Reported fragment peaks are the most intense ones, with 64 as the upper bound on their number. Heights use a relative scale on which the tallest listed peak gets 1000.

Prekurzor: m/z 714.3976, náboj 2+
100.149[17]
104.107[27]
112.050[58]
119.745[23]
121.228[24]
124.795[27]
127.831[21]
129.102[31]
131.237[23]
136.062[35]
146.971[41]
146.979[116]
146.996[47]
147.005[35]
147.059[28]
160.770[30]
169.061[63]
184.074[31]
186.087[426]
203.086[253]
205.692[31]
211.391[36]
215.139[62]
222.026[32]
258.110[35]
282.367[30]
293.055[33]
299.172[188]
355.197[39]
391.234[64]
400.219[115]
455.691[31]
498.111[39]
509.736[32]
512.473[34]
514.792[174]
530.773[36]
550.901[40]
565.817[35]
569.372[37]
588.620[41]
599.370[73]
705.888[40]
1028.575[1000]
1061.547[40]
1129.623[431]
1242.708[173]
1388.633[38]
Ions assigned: y3 = 391.234, y10 = 1028.575, y10²⁺ = 514.792, y11 = 1129.623, y12 = 1242.708, b2 = 186.087, b3 = 299.172, b4 = 400.219, y1-H2O = 129.102, b2-NH3 = 169.061, precursor-NH3²⁺ = 705.888, internal-IT = 215.139
Leading candidate: GQITPLDVAAAPFK, probability 90%
Modifications: none
Molecular formula: C66H106N16O19
Error: -1.0 ppm
Intensity explained: 64%
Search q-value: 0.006

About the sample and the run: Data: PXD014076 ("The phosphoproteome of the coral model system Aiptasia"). Sample from Exaiptasia diaphana. Sample details: material: whole anemones; extract: TiO2 phosphopeptide enrichment after high pH fractionation. Proteins were subjected to digestion with trypsin. Multiply charged fragments may be listed at their singly charged m/z, since the data were charge-deconvoluted.